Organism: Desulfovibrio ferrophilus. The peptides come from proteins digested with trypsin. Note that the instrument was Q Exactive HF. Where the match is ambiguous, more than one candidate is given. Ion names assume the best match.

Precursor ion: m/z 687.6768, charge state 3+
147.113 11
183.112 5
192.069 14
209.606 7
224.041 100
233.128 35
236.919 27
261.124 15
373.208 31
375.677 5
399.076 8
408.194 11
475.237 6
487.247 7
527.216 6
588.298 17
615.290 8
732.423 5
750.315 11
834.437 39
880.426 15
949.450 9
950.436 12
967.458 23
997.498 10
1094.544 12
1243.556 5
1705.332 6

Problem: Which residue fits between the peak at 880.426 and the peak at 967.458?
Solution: Observed 87.032, residue mass 87.032, matched to serine (S).

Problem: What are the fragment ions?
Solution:
y7	834.437
PY-CO internal	233.128
y3	373.208
b8	967.458
y5	588.298
PY internal	261.124
b7	880.426
b8-NH3	950.436
y9	1094.544
y1	147.113
PYF internal	408.194
b6-NH3	750.315
y8	997.498
b8-H2O	949.450
y4	487.247
b8-H2O^2+	475.237

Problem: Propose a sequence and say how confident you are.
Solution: QFDRGYLSPYFVTNPEK
P(correct): 99%

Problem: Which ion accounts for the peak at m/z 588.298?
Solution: The ion observed at m/z 588.298 is y5. It represents the last 5 residues (TNPEK), charge 1+.

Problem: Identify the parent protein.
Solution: Chaperonin GroEL (groEL, A0A2Z6B343), residues 193 to 209.

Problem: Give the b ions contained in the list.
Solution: b7 and b8.